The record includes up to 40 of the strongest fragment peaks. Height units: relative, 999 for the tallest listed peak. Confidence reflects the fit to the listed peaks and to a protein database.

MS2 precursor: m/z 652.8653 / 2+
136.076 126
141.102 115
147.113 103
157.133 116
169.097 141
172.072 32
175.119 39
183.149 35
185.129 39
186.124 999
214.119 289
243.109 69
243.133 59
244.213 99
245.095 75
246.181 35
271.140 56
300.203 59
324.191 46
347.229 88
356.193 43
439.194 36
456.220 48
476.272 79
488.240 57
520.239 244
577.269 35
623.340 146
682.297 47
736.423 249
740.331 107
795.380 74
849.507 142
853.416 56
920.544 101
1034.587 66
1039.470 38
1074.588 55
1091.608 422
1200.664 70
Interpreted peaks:
* 147.113 = y1 +K
* 246.181 = y2 +V
* 347.229 = y3 +T
* 476.272 = y4 +E
* 623.340 = y5 +F
* 736.423 = y6 +L
* 849.507 = y7 +I
* 920.544 = y8 +A
* 1034.587 = y9 +N
* 1091.608 = y10 +G
* 214.119 = b2 +NV
* 271.140 = b3 +G
* 456.220 = b5 +NA
* 1074.588 = y10-NH3
* 439.194 = b5-NH3
* 186.124 = a2
* 157.133 = int(AI-CO)
* 172.072 = int(GN)
* 185.129 = int(AI)
* 243.109 = int(GNA)
* 356.193 = int(GNAI)
First choice: NVGNAILFETVK
Confidence: very high, 99%
Other contenders: none in contention
Mods: none
Formula: C59H97N15O18
Theoretical neutral mass: 1303.7136 Da
Cleavages seen: 10 of 11
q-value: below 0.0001
Protein match: AP-1 complex subunit gamma (EHI_196890, C4LVA7)
Observed mass: 1303.716 Da
Stretches of unproven order: N1-V2

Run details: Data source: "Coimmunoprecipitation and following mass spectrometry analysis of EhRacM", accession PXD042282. Organism of origin: Entamoeba histolytica HM-1:IMSS. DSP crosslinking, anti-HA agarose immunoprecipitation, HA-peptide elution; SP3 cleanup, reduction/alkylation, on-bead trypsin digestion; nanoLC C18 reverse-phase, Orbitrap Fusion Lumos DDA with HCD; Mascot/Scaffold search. Recorded for this sample: strain: HM-1:IMSS; material: trophozoites; genotype: HA-EhRacM overexpression; treatment: DSP crosslinking; medium: BIS medium; extract: anti-HA co-immunoprecipitation eluate. Digest: trypsin. The instrument in this experiment was Orbitrap Fusion Lumos.